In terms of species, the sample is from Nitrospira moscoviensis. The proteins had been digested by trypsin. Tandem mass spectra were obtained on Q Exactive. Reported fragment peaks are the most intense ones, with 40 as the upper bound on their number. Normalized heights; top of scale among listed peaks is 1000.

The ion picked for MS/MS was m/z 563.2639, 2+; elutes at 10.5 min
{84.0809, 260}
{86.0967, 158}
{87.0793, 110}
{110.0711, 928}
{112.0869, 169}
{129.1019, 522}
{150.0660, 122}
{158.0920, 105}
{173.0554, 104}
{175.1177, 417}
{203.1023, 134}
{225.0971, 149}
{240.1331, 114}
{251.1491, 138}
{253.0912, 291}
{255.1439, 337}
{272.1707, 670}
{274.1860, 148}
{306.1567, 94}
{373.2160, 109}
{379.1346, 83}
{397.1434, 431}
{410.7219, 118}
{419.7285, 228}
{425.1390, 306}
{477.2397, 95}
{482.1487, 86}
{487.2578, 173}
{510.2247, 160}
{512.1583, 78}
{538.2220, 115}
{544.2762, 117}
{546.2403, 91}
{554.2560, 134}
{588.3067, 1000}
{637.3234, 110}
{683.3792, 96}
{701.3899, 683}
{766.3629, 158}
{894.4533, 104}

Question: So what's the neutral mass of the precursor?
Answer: Neutral mass = 2 × (m/z − 1.00728) = 1124.513 Da.

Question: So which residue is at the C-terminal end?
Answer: Arginine [R].

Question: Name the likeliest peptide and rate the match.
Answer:
- GDDHLTNTPR 99%

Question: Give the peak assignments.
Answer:
m/z 86.0967: L/I immonium
m/z 110.0711: H immonium
m/z 112.0869: R-NH3 immonium
m/z 158.0920: y1-NH3
m/z 173.0554: b2
m/z 175.1177: y1
m/z 225.0971: DH-CO internal
m/z 251.1491: HL internal
m/z 253.0912: DH internal
m/z 255.1439: y2-NH3
m/z 272.1707: y2
m/z 373.2160: y3
m/z 397.1434: a4
m/z 410.7219: y7-H2O++
m/z 419.7285: y7++
m/z 425.1390: b4
m/z 477.2397: y8++
m/z 487.2578: y4
m/z 510.2247: a5
m/z 538.2220: b5
m/z 554.2560: parent-H2O++
m/z 588.3067: y5
m/z 683.3792: y6-H2O
m/z 701.3899: y6

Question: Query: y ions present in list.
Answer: y1, y2, y3, y4, y5, y6, y7 and y8.

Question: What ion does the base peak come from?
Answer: The signal at m/z 588.3067 corresponds to y5, namely the last 5 residues (TNTPR), charge 1+.

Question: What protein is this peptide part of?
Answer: Glutamate--tRNA ligase (gltX, A0A0K2GIC9), residues 200 to 209.